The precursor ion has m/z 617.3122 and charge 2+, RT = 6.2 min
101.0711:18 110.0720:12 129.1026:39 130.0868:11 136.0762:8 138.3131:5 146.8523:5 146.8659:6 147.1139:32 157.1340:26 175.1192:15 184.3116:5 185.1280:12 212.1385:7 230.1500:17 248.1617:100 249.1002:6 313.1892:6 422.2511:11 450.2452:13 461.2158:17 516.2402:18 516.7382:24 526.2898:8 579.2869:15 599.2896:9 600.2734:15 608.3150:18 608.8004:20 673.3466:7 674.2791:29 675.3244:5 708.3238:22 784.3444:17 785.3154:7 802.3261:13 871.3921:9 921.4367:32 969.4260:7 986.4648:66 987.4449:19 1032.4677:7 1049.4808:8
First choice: not identified
Neutral mass: 1232.610 Da

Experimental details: The biological source of the sample is Acididesulfobacillus acetoxydans. The sample: strain: DSM 29876; material: cells; medium: anoxic basal medium with glycerol and yeast extract; time: mid-exponential phase; treatment: nitrate as electron acceptor (20 mM nitrate). Peptides were produced with trypsin as the protease. Run on Orbitrap Exploris 480, fragmented with HCD.